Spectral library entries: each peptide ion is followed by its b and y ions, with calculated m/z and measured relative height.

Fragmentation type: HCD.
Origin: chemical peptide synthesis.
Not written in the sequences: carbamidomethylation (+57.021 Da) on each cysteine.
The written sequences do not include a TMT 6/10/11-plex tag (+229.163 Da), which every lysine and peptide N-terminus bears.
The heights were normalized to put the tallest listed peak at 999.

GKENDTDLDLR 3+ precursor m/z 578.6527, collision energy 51
175.119	589	y1
287.192	50	b1
288.203	999	y2
322.728	30	b2^2
387.250	30	b3^2
403.230	20	y3
444.271	40	b4^2
501.785	110	b5^2
516.314	60	y4
552.308	10	b6^2
609.822	70	b7^2
732.389	40	y6

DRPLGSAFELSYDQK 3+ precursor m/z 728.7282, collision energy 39
345.197	80	b1
376.276	549	y1
463.766	150	b7^2
501.298	90	b2
504.334	430	y2
537.301	310	b8^2
601.822	999	b9^2
619.361	310	y3
658.364	250	b10^2
701.880	220	b11^2
782.425	170	y4
783.412	210	b12^2
840.925	210	b13^2
855.489	50	b6
869.457	300	y5
920.494	50	y14^2
926.526	80	b7
982.541	90	y6
1073.594	70	b8
1202.637	210	b9

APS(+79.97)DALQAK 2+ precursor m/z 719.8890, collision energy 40
301.207	999	b1
376.276	430	y1
398.260	20	b2
447.313	400	y2
575.371	230	y3
680.285	20	b4
688.456	100	y4
759.493	300	y5
864.407	10	b6
874.520	60	y6

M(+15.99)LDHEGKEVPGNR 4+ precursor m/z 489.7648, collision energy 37
175.119	140	y1
222.122	80	y4^2
346.183	60	y3
371.691	150	b4^2
377.206	80	b1
429.237	30	b7^3
436.213	40	b5^2
443.236	699	y4
451.247	270	y10^3
472.252	130	b8^3
489.590	20	y11^3
505.274	40	b9^3
514.806	60	y7^2
527.284	20	y12^3
542.305	300	y5
543.317	999	y8^2
594.647	10	b12^3
605.317	220	b3
607.838	729	y9^2
671.347	90	y6
676.368	110	y10^2
707.874	20	b8^2
733.881	20	y11^2
742.376	30	b4
790.423	20	y12^2

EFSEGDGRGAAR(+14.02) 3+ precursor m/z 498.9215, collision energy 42
189.135	290	y1
260.172	40	y2
272.669	10	y5^2
301.180	999	y6^2
331.209	100	y3
358.694	20	y7^2
359.213	190	b1
387.204	110	y8^2
388.230	340	y4
451.726	20	y9^2
495.242	30	y10^2
506.281	140	b2
554.267	10	b8^2
568.776	100	y11^2
593.313	130	b3
618.296	20	b10^2
653.815	20	b11^2
722.356	70	b4
779.377	40	b5
894.404	130	b6
951.426	10	b7

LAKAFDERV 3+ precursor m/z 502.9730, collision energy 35
274.187	60	y2
343.254	40	b1
386.278	30	b3^2
403.230	420	y3
414.291	10	b2
421.797	40	b4^2
495.331	60	b5^2
552.845	999	b6^2
582.832	30	y8^2
617.366	80	b7^2
736.362	10	y6

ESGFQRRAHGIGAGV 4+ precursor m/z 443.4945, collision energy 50
118.086	942	y1
175.108	420	y2
359.213	307	b1
364.203	125	b7^3
433.569	159	b9^3
446.245	261	b2
452.576	170	b10^3
467.751	136	b6^2
490.271	57	b11^3
503.266	999	b3
509.278	23	b12^3
545.801	68	b7^2
581.320	79	b8^2
649.849	45	b9^2
650.335	340	b4
678.360	68	b10^2
778.393	170	b5
934.494	68	b6

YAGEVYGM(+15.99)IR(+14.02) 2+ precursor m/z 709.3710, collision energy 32
189.135	999	y1
302.219	180	y2
393.234	949	b1
449.254	10	y3
464.271	460	b2
506.276	40	y4
521.292	130	b3
650.335	569	b4
669.339	90	y5
749.403	559	b5
768.407	80	y6
897.450	20	y7
912.466	190	b6
954.471	100	y8
969.488	260	b7
1025.508	170	y9
1116.523	180	b8
1229.607	70	b9

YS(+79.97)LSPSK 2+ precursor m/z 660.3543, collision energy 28
376.276	220	y1
393.234	470	b1
560.232	90	b2
560.361	999	y3
647.393	609	y4
673.316	50	b3
760.348	80	b4
760.477	470	y5
927.475	50	y6

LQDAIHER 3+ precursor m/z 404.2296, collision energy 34
175.119	410	y1
221.114	539	y3^2
277.656	100	y4^2
304.162	270	y2
313.174	60	y5^2
343.254	240	b1
441.220	999	y3
471.313	190	b2
554.305	270	y4
586.340	969	b3
625.342	70	y5
657.377	450	b4
740.369	50	y6
770.461	70	b5
868.427	20	y7

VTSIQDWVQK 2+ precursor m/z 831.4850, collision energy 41
329.239	739	b1
376.276	529	y1
430.286	490	b2
504.334	549	y2
517.318	789	b3
603.403	320	y3
630.402	290	b4
758.461	180	b5
789.482	290	y4
873.488	999	b6
904.509	100	y5
1032.568	100	y6
1059.567	130	b7
1145.652	20	y7
1158.636	50	b8
1232.684	30	y8
1286.694	10	b9
1333.731	30	y9